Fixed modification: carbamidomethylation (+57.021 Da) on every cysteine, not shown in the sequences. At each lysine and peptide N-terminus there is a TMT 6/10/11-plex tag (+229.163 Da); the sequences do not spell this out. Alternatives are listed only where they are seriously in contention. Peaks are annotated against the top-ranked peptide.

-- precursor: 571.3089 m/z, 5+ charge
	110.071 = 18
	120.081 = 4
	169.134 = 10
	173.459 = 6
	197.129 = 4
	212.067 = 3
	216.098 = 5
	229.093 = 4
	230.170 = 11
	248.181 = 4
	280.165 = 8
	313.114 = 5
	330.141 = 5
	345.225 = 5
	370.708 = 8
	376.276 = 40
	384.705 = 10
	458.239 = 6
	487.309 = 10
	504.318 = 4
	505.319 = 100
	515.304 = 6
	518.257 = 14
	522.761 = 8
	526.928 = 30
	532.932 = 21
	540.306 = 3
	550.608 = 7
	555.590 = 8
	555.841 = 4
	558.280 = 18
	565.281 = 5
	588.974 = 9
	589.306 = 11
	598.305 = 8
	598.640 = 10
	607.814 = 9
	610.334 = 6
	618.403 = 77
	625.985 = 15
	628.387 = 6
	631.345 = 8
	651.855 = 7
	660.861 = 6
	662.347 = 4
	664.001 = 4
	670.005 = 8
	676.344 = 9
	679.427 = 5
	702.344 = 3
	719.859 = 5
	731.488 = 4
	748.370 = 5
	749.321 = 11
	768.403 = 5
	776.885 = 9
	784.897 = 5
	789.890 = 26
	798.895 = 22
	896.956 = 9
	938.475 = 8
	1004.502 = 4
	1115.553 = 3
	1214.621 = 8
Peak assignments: [(110.071, "imm H"), (120.081, "imm F"), (169.134, "internal PV-CO"), (197.129, "internal PV"), (216.098, "internal TN"), (229.093, "internal NN"), (230.170, "tag ion"), (330.141, "internal TNN"), (376.276, "y_1"), (384.705, "b_4 2+"), (458.239, "b_5 2+"), (487.309, "y_2-H2O"), (505.319, "y_2"), (522.761, "b_6 2+"), (532.932, "b_12 3+"), (558.280, "b_7 2+"), (565.281, "b_13 3+"), (598.305, "b_14 3+"), (598.640, "b_14 3+ 13C"), (607.814, "b_8 2+"), (618.403, "y_3"), (631.345, "b_3"), (670.005, "b_16 3+"), (676.344, "b_9 2+"), (719.859, "b_10 2+"), (731.488, "y_4"), (748.370, "b_11 2+"), (768.403, "b_4"), (789.890, "b_12-H2O 2+"), (798.895, "b_12 2+"), (896.956, "b_14 2+"), (938.475, "b_15-H2O 2+"), (1004.502, "b_16 2+"), (1115.553, "b_7"), (1214.621, "b_8")]
Candidate sequences:
1. LCQHFEAVHSGTPVTNNLLEK, probability 0.99
Mods: only the fixed ones; Molecular formula: C120[13C]8H204N32[15N]2O37S; Calculated mass: 2851.5056 Da; Protein match: Sperm acrosome-associated protein 9 (SPACA9, Q96E40); Protein positions: 79-99; Species: Homo sapiens; Order not shown by the fragments: L1-Q3, T15-N16

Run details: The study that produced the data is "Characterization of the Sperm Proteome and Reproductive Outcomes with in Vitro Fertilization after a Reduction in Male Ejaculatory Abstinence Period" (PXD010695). The material is from Homo sapiens. Recorded for this sample: material: sperm from semen; clinical group: normal. Digestion of the proteins employed trypsin. How were the spectra acquired? On Orbitrap Fusion, using HCD.